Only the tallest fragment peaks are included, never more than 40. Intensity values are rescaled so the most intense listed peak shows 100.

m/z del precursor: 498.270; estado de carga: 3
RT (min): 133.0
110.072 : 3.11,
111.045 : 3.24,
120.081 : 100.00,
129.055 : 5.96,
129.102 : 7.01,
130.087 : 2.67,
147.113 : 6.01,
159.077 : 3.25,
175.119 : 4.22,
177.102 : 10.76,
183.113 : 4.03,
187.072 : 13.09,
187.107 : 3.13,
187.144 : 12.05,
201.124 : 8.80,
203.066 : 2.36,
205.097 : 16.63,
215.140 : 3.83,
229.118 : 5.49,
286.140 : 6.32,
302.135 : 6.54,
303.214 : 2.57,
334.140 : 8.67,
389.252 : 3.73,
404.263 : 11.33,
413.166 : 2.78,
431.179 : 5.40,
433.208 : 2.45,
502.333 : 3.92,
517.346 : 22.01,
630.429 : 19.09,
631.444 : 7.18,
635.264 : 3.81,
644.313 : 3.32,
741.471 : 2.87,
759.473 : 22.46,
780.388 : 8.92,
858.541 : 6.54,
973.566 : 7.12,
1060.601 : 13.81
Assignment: FGEVSDVEIITRK
Estimated confidence: 90%
Chemical formula: C66H109N17O22
Calculated monoisotopic mass: 1491.7933 Da
Neutral mass: 1491.788 Da
Peaks accounted for: [(120.081, "imm(F)"), (759.473, "y6"), (517.346, "y4"), (630.429, "y5"), (205.097, "b2"), (1060.601, "y9"), (187.072, "int GE"), (187.144, "int IT-CO"), (404.263, "y3"), (177.102, "a2"), (201.124, "int EV-CO"), (334.140, "b3"), (973.566, "y8"), (129.102, "y1-H2O"), (858.541, "y7"), (302.135, "int VSD"), (286.140, "int GEV"), (147.113, "y1"), (229.118, "int EV"), (431.179, "int EVSD"), (215.140, "int IT"), (635.264, "b6"), (159.077, "int GE-CO"), (187.107, "int VS"), (130.087, "y1-NH3"), (303.214, "y2"), (433.208, "b4"), (203.066, "int SD")]

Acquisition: Sample source (organism): Homo sapiens. Sample details: strain: HEK293T; material: cells; method: Q Exactive, data-dependent MS/MS. The digestion used trypsin. MS2 fragmentation method: HCD.